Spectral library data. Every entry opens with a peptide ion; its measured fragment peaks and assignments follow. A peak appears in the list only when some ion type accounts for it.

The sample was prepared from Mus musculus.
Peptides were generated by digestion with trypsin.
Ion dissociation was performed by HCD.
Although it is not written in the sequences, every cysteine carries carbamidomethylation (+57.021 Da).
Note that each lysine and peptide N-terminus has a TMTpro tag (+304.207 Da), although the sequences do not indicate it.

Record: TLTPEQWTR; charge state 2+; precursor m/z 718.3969
158.093,11 = y1-17
159.092,38 = imm W
175.119,53 = y1
259.140,19 = y2-17
276.167,6 = y2
305.214,11 = tag ion
355.161,26 = internal-PEQ
378.267,9 = a1
406.262,43 = b1
445.220,12 = y3-17
462.246,10 = y3
491.350,4 = a2
501.336,6 = b2-18
519.347,33 = b2
541.240,6 = internal-PEQW
572.294,5 = y4-18
573.279,3 = y4-17
590.305,75 = y4
592.400,5 = a3
602.385,9 = b3-18
620.394,100 = b3
642.288,6 = internal-PEQWT
709.392,44 = p-18^2
709.883,7 = p-17^2
799.373,20 = y6-17
816.400,70 = y6
818.495,7 = a5
846.490,45 = b5
900.421,4 = y7-17
917.447,29 = y7
946.553,4 = a6
974.548,51 = b6
1030.533,55 = y8
1160.632,10 = b7
1261.668,18 = b8
Confidence in the match: confident

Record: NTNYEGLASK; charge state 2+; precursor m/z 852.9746
136.076,7 = imm Y
305.214,37 = tag ion
350.134,4 = internal-YEG
379.161,5 = internal-TNY
391.263,12 = a1
419.258,49 = b1
451.320,67 = y1
492.310,14 = a2
520.305,30 = b2
520.339,7 = y2-18
538.353,79 = y2
606.353,9 = a3
609.389,81 = y3
616.338,5 = b3-18
634.348,63 = b3
722.472,21 = y4
769.416,26 = a4
779.403,5 = b4-18
779.495,100 = y5
797.411,58 = b4
843.975,31 = p-18^2
844.461,71 = p-17^2
890.528,14 = y6-18
898.458,13 = a5
908.538,50 = y6
909.427,9 = b5-17
926.454,82 = b5
966.447,8 = b6-17
983.475,58 = b6
1068.565,29 = a7
1071.600,36 = y7
1079.538,4 = b7-17
1096.561,86 = b7
1149.592,5 = b8-18
1150.575,8 = b8-17
1167.596,75 = b8
1185.646,24 = y8
1236.623,7 = b9-18
1254.633,40 = b9
1286.694,38 = y9
Confidence in the match: confident

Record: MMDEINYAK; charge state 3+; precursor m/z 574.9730
136.076,47 = imm Y
207.113,4 = internal-YA-28
228.133,6 = internal-IN
235.108,2 = internal-YA
245.077,6 = internal-DE
247.075,2 = internal-MD
250.119,13 = internal-NY-28
278.114,4 = internal-NY
305.214,6 = tag ion
408.262,2 = a1
436.255,10 = b1
451.321,84 = y1
522.358,62 = y2
567.295,12 = b2
682.323,27 = b3
685.421,21 = y3
782.438,8 = y4-17
783.371,8 = a4
799.464,14 = y4
811.366,100 = b4
896.453,4 = a5
924.450,22 = b5
1010.496,4 = a6
1020.477,2 = b6-18
1038.493,26 = b6
Confidence in the match: confident